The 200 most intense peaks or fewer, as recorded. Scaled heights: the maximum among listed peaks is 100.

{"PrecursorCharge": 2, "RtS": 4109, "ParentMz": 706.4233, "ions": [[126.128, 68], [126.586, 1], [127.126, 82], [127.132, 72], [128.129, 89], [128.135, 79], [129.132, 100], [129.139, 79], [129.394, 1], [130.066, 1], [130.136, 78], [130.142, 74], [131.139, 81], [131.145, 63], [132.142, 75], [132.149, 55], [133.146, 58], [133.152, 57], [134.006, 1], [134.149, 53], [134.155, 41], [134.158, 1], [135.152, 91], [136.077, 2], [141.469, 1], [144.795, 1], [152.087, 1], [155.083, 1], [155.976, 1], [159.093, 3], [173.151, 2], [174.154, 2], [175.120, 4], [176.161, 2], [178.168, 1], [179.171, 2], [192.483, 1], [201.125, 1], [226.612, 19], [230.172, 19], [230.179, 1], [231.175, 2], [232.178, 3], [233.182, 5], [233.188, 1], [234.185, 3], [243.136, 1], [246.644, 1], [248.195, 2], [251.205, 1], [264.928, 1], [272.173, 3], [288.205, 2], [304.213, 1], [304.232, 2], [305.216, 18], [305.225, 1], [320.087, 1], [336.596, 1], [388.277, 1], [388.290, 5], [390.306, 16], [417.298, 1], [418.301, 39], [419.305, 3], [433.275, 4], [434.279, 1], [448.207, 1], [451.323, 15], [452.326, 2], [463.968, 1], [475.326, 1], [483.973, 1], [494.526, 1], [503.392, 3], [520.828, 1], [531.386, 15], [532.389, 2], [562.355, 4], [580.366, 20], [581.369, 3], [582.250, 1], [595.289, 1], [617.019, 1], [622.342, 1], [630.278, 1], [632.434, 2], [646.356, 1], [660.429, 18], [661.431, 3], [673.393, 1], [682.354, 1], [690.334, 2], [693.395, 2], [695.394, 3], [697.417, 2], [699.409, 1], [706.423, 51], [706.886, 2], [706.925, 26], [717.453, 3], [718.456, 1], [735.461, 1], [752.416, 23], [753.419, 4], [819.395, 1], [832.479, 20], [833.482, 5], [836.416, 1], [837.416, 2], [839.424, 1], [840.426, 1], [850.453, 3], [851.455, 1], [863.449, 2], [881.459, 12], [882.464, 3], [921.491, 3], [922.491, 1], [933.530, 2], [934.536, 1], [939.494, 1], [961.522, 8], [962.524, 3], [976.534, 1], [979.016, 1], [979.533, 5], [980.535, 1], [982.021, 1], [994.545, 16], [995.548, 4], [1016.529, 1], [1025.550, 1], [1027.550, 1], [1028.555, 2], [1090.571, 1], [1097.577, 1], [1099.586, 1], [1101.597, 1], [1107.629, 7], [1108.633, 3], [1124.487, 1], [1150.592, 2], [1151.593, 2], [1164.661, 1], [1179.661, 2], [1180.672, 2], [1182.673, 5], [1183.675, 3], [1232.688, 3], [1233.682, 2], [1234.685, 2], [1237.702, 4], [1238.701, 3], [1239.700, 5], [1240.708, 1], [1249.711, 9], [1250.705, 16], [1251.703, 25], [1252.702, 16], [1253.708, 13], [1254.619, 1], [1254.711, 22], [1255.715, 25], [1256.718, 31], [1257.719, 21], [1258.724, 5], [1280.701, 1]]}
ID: (+304.21)-LLEGDEK(+304.21)
Confidence in the match: firm, 99%
Formula: C50[13C]14H108N10[15N]4O20
Calculated monoisotopic mass: 1410.8215 Da
Precursor mass error: +7.4 ppm
Matched intensity: 81%
Cleavages seen: 6 of 6
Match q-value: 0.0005
Labelled peaks: y(1) at 451.323, y(2) at 580.366, y(3) at 695.394, y(4) at 752.416, y(5) at 881.459, y(6) at 994.545, b(1) at 418.301, b(2) at 531.386, b(3) at 660.429, b(4) at 717.453, b(5) at 832.479, b(6) at 961.522, y(2)-H2O at 562.355, y(5)-H2O at 863.449, y(6)-H2O at 976.534, a(1) at 390.306, a(2) at 503.392, a(3) at 632.434, a(6) at 933.530, p-H2O^2+ at 697.417, p^2+ at 706.423, int(LE) at 243.136, tag ion at 305.216, reporter ion at 126.128, reporter ion at 127.126, reporter ion at 127.132, reporter ion at 128.129, reporter ion at 128.135, reporter ion at 129.132, reporter ion at 129.139, reporter ion at 130.136, reporter ion at 130.142, reporter ion at 131.139, reporter ion at 131.145, reporter ion at 132.142, reporter ion at 132.149, reporter ion at 133.146, reporter ion at 133.152, reporter ion at 134.149, reporter ion at 134.155, reporter ion at 134.158, reporter ion at 135.152, b(1) iso1 at 419.305, y(1) iso1 at 452.326, b(2) iso1 at 532.389, y(2) iso1 at 581.369, b(3) iso1 at 661.431, p^2+ iso1 at 706.925, b(4) iso1 at 718.456, y(4) iso1 at 753.419, b(5) iso1 at 833.482, y(5) iso1 at 882.464, a(6) iso1 at 934.536, b(6) iso1 at 962.524, y(6) iso1 at 995.548

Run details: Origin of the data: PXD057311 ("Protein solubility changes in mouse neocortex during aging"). Taxon: Mus musculus. The sample: run type: fraction series; material: neocortex; fraction: basic pH fraction 64. Digestion: trypsin. Recorded with HCD fragmentation (instrument: Orbitrap Exploris 480).